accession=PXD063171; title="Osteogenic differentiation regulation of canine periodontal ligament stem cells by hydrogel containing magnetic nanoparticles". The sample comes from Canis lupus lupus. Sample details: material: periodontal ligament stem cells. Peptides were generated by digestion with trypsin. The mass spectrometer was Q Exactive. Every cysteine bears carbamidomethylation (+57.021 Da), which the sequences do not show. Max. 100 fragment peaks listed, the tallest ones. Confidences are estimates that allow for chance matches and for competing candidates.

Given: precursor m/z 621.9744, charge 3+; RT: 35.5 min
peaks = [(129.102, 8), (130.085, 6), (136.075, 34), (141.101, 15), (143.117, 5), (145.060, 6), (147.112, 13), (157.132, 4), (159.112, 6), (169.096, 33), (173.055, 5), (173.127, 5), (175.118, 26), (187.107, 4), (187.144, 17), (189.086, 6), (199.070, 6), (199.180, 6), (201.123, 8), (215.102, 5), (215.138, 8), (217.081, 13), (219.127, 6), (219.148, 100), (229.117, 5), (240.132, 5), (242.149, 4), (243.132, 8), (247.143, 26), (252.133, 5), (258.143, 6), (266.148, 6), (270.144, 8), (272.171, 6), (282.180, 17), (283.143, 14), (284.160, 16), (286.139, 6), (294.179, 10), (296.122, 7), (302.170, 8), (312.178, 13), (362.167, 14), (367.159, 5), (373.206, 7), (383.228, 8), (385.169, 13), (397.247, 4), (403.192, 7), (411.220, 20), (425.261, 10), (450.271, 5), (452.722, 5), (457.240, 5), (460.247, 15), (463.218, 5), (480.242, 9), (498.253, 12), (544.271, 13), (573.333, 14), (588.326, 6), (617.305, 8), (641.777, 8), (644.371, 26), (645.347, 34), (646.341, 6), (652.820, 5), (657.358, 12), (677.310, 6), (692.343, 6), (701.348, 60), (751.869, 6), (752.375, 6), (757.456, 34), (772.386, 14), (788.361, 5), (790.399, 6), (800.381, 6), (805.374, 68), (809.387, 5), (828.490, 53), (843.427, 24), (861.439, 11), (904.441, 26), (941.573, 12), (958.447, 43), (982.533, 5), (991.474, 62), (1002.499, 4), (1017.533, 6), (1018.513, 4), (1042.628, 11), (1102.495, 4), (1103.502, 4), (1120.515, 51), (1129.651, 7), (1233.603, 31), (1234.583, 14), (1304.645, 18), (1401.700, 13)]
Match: FVDTPALESVCGYLHR (prob. 99%)
Precursor mass error: +1.5 ppm
Bond coverage: 14 of 15
Observed mass: 1862.901 Da
Residues the ladder does not order: F1-V2
Ions assigned: y(1) +R (175.12) | y(2) +H (312.18) | y(3) +L (425.26) | y(4) +Y (588.33) | y(5) +G (645.35) | y(6) +C (805.37) | y(6)++ (403.19) | y(7) +V (904.44) | y(7)++ (452.72) | y(8) +S (991.47) | y(9) +E (1120.52) | y(10) +L (1233.60) | y(10)++ (617.31) | y(11) +A (1304.65) | y(11)++ (652.82) | y(12) +P (1401.70) | y(12)++ (701.35) | y(13)++ +T (751.87) | y(14)++ +D (809.39) | b(2) +FV (247.14) | b(3) +D (362.17) | b(4) +T (463.22) | y(9)-H2O (1102.50) | y(9)-NH3 (1103.50) | y(12)-H2O++ (692.34) | y(14)-H2O++ (800.38) | a(2) (219.15) | PA-CO internal (141.10) | SV-CO internal (159.11) | PA internal (169.10) | SV internal (187.11) | DT-CO internal (189.09) | DT-H2O internal (199.07) | VD internal (215.10) | LE-CO internal (215.14) | DT internal (217.08) | LE internal (243.13) | TPA-H2O internal (252.13) | TPA internal (270.14) | PAL internal (282.18) | TPAL internal (383.23) | DTPA internal (385.17) | PALE internal (411.22) | PALES internal (498.25) | Y immonium (136.08) | y(13)++ isotope (752.38)